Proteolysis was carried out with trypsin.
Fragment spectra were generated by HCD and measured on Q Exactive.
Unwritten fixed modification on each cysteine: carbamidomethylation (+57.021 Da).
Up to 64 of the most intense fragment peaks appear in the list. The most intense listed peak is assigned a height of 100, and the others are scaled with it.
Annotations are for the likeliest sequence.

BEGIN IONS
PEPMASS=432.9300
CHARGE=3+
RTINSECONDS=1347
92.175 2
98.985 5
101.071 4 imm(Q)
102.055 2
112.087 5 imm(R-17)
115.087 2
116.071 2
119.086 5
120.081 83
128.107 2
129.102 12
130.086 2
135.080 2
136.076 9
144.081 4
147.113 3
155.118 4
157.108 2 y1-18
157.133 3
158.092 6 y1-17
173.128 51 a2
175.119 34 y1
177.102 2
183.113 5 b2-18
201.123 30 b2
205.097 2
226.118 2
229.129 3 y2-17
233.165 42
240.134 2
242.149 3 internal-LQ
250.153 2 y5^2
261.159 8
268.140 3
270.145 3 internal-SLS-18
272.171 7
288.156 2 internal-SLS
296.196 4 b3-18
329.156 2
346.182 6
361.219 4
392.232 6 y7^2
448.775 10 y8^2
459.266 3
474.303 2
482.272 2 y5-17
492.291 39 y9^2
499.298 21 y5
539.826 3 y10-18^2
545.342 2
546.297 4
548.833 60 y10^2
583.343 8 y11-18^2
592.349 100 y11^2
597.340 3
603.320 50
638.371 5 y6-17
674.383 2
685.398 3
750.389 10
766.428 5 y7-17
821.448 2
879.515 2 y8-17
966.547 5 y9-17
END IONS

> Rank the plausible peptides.
1. ISLSLQRPGVAR | confident
Further peaks fit a co-eluting peptide: LFGSIGNR, 2+, precursor 432.24. Ions: b2 at 261.159, y3 at 346.182, y4 at 459.266, y5 at 546.297, y6 at 603.320, y7 at 750.389